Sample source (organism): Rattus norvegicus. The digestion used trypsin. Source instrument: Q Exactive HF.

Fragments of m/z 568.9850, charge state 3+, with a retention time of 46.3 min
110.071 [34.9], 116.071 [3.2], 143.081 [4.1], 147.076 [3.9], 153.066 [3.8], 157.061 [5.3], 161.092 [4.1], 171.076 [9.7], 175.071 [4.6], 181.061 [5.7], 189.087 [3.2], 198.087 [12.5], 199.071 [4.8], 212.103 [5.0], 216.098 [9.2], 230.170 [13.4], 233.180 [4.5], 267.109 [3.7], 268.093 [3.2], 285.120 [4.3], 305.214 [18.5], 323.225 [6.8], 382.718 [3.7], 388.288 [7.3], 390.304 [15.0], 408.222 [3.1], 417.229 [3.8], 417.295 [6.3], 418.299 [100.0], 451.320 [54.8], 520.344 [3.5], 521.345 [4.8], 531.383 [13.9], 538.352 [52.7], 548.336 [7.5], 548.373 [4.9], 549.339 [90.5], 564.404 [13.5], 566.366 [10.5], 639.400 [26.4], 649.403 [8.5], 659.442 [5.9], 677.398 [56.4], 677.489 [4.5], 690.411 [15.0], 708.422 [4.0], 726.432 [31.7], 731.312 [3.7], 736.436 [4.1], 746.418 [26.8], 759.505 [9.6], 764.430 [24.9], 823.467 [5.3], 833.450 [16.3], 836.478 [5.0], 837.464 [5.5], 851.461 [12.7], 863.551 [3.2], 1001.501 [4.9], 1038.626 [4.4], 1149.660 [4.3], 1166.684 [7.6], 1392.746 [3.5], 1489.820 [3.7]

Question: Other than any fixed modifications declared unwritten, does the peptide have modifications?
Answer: Yes. Modification(s): a TMTpro tag on the N-terminus and a TMTpro tag on K10.

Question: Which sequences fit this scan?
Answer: [TMTpro]-LMQSSQSTSK[TMTpro]
Certainty: firm, 99%

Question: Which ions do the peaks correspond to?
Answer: 147.076 SS-CO internal, 157.061 SS-H2O internal, 161.092 ST-CO internal, 171.076 ST-H2O internal, 175.071 SS internal, 189.087 ST internal, 198.087 QS-H2O internal, 216.098 QS internal, 305.214 tag ion, 390.304 a1, 418.299 b1, 451.320 y1, 520.344 y2-H2O, 521.345 a2, 538.352 y2, 549.339 b2, 639.400 y3, 649.403 a3, 677.398 b3, 708.422 y4-H2O, 726.432 y4, 736.436 a4, 746.418 b4-H2O, 764.430 b4, 823.467 a5, 833.450 b5-H2O, 836.478 y5-H2O, 837.464 y5-NH3, 851.461 b5